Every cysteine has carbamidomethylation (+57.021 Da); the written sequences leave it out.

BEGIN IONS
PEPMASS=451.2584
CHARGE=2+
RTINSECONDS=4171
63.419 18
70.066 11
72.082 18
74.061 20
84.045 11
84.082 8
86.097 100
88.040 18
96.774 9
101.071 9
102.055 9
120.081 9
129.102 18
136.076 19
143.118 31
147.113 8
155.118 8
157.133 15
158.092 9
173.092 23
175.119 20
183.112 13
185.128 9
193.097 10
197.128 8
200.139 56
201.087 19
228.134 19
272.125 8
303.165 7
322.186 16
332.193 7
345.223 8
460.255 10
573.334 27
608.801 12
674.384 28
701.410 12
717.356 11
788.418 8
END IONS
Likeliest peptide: NLTGAINAK
Confidence in the match: 95%
Theoretical neutral mass: 900.5029 Da | Mass error: -0.7 ppm | Matched intensity: 43% | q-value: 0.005 | Observed mass: 900.502 Da | Order not fixed by the main ion series: N1-L2, G4-I6, N7-A8
Ions assigned: immonium T = 74.061, immonium K-17 = 84.082, immonium L/I = 86.097, y1-18 = 129.102, y1 = 147.113, a2 = 200.139, b2 = 228.134, y3 = 332.193, y6 = 573.334, y7 = 674.384

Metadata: enzyme=trypsin. MS/MS on Q Exactive, fragmentation by HCD.